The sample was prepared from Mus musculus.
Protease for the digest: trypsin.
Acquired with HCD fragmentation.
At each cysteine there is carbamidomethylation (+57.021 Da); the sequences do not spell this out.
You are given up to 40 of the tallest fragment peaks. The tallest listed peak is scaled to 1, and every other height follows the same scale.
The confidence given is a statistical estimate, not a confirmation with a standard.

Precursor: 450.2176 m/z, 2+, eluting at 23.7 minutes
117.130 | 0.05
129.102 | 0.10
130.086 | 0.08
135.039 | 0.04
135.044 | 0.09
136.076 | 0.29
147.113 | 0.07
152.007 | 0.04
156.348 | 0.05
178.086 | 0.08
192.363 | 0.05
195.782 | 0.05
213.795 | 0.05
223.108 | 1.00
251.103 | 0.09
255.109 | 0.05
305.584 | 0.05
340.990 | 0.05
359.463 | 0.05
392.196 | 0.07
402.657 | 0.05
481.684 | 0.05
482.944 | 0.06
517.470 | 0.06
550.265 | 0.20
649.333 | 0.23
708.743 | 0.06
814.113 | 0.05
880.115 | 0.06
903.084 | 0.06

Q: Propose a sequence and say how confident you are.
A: SYVGTNMK (good, 95%)

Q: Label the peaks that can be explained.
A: y1 = 147.113 | y3 = 392.196 | y5 = 550.265 | y6 = 649.333 | b2 = 251.103 | y1-H2O = 129.102 | y1-NH3 = 130.086 | a2 = 223.108 | immonium Y = 136.076

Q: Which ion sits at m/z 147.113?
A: m/z 147.113 is labelled y1, which refers to the last residue (K), charge 1+.

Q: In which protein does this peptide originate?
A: Golgi-specific brefeldin A-resistance guanine nucleotide exchange factor 1 (Gbf1, Q6DFZ1), residues 205 to 212.

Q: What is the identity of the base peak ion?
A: m/z 223.108, ion a2, the first 2 residues (SY), charge 1+, minus CO.

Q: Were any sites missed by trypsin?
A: No missed sites.